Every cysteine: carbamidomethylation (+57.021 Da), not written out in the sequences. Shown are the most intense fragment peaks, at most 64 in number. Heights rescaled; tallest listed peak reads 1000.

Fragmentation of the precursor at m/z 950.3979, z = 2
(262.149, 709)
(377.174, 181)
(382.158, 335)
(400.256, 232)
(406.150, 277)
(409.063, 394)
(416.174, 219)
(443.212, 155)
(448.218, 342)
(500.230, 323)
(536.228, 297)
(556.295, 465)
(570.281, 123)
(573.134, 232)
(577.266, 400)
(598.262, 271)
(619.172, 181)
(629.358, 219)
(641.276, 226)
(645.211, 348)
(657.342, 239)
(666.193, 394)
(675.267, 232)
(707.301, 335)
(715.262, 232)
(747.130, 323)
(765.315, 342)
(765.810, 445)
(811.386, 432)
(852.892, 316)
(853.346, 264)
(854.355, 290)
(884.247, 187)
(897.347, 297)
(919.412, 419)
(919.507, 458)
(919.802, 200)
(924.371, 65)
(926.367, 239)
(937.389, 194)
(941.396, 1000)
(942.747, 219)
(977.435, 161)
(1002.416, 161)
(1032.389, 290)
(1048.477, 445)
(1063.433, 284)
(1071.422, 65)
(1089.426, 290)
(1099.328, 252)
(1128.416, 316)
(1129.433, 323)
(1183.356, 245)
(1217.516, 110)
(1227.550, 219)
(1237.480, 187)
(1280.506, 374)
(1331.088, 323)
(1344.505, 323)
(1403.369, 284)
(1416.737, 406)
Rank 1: LEELATDGM(ox)AM(ox)EEADSR
Estimated probability: 98%
Next best: none in contention
PTMs: oxidation on M9 and oxidation on M11
Calculated mass: 1898.7874 Da
Precursor mass error: -3.2 ppm
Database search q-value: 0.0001
Observed mass: 1898.781 Da
Order not shown by the fragments: L1-A5, M11-E12, S16-R17
Assigned peaks:
* 941.396 = precursor-H2O++
* 262.149 = y2+
* 556.295 = b5+
* 811.386 = b8-H2O+
* 577.266 = y5+
* 1280.506 = y12-CH4SO+
* 448.218 = y4+
* 1344.505 = y12+
* 1128.416 = y10+
* 854.355 = y7+ isotope
* 853.346 = y7+
* 657.342 = b6+
* 377.174 = y3+
* 443.212 = int. EELA
* 924.371 = y8+
* 1071.422 = y9+

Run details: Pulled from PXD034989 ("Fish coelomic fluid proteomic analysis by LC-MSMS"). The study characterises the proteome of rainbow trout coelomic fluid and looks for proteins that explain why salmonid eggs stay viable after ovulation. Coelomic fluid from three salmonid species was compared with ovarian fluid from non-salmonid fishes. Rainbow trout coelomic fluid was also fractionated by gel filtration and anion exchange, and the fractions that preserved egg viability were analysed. Digested with trypsin. MS instrument: timsTOF Pro.